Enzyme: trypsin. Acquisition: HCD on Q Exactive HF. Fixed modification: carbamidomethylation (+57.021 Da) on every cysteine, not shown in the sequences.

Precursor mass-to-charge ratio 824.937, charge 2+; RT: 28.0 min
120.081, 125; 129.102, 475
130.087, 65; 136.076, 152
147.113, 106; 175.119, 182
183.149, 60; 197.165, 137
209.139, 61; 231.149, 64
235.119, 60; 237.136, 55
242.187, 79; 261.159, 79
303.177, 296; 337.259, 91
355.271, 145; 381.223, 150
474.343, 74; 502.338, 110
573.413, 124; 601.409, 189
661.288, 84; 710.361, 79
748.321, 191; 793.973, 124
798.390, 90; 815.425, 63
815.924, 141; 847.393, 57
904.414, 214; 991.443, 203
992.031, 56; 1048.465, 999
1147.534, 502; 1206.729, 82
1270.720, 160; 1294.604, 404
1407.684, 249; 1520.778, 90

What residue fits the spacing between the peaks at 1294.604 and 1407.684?
The gap is 113.080, which matches leucine or isoleucine (L/I), residue mass 113.084.

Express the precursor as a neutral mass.
By the relation M = (m/z − 1.00728) × 2, M is 1647.859 Da.

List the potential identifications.
KLLFVGSGVSGGEDGAR - 99%

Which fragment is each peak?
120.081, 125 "imm. F"; 129.102, 475 "?"
130.087, 65 "?"; 136.076, 152 "?"
147.113, 106 "?"; 175.119, 182 "y1"
183.149, 60 "?"; 197.165, 137 "?"
209.139, 61 "?"; 231.149, 64 "?"
235.119, 60 "?"; 237.136, 55 "?"
242.187, 79 "b2"; 261.159, 79 "internal LF"
303.177, 296 "y3"; 337.259, 91 "b3-H2O"
355.271, 145 "b3"; 381.223, 150 "?"
474.343, 74 "a4"; 502.338, 110 "b4"
573.413, 124 "a5"; 601.409, 189 "b5"
661.288, 84 "y7"; 710.361, 79 "?"
748.321, 191 "y8"; 793.973, 124 "?"
798.390, 90 "?"; 815.425, 63 "?"
815.924, 141 "parent-H2O 2+"; 847.393, 57 "y9"
904.414, 214 "y10"; 991.443, 203 "y11"
992.031, 56 "?"; 1048.465, 999 "y12"
1147.534, 502 "y13"; 1206.729, 82 "?"
1270.720, 160 "?"; 1294.604, 404 "y14"
1407.684, 249 "y15"; 1520.778, 90 "y16"